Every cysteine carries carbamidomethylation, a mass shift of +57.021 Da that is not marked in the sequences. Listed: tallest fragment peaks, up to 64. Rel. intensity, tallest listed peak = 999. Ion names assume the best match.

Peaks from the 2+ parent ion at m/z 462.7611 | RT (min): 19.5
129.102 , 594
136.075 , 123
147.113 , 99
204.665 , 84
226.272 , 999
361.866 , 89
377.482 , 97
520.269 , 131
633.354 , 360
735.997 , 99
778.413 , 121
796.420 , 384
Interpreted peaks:
| m/z | ion |
|---|---|
| 147.113 | y1 +K |
| 520.269 | y5 |
| 633.354 | y6 +I |
| 796.420 | y7 +Y |
| 778.413 | b7 |
| 129.102 | y1-H2O |
| 136.075 | imm. Y |
Top hit: KYINSATK
Match confidence: near certain, 99%
Elemental formula: C41H69N11O13; Error: +0.0 ppm; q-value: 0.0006; Neutral mass: 923.508 Da

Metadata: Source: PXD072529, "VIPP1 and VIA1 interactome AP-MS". Species listed for the study: Synechocystis sp. PCC 6803 and Chlamydomonas reinhardtii. Recorded for this sample: extract: co-immunoprecipitation eluate, in-gel trypsin digest. enzyme=trypsin. Precursors were fragmented using HCD.